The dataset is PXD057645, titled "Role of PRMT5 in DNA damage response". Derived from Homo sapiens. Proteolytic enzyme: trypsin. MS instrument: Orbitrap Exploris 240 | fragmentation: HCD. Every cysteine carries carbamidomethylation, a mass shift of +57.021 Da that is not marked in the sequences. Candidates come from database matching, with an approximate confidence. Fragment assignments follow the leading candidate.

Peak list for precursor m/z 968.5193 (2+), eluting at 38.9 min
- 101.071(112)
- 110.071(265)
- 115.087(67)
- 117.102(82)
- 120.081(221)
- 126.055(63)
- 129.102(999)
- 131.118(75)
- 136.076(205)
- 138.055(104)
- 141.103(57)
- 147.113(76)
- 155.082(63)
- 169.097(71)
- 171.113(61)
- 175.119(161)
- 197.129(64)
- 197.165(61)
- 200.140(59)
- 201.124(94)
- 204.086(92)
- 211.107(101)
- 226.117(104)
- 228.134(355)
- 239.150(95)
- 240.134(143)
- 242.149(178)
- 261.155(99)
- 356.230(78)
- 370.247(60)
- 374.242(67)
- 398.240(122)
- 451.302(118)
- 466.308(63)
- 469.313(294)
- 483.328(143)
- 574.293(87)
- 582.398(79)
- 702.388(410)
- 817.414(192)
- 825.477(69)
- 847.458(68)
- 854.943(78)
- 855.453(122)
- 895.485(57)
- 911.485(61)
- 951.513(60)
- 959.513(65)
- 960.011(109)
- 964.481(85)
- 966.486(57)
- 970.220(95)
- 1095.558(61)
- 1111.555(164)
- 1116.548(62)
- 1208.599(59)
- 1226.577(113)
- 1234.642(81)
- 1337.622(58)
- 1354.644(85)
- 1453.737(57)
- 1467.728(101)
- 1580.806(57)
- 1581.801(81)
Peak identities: 129.102 -> y1-H2O, 702.388 -> y6, 228.134 -> b2, 469.313 -> b4, 120.081 -> imm. F, 817.414 -> y7, 242.149 -> internal LQ, 1111.555 -> y9, 483.328 -> internal QKLL, 451.302 -> b4-H2O, 1226.577 -> y10, 101.071 -> imm. Q, 960.011 -> parent-NH3++, 1467.728 -> y12, 211.107 -> b2-NH3, 261.155 -> y2, 1354.644 -> y11, 964.481 -> y8, 1581.801 -> y13 M+1, 1234.642 -> b10, 582.398 -> b5, 356.230 -> b3, 854.943 -> y14++, 147.113 -> y1, 825.477 -> b7, 374.242 -> y3, 959.513 -> parent-H2O++, 370.247 -> internal QKL, 200.140 -> a2, 1337.622 -> y11-NH3, 1580.806 -> y13
Proposed peptide: VQKLLQDFFN[Deamidated]GRDLNK
Match probability: 99%
Modifications: deamidation on N10 | Theoretical neutral mass: 1935.0214 Da | Explained intensity: 62% | Bond coverage: 12 of 15 | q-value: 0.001 | Protein match: Heat shock 70 kDa protein 1A (HSPA1A, P0DMV8) | Organism: Homo sapiens | Order taken from the database: V1-Q2, G11-D13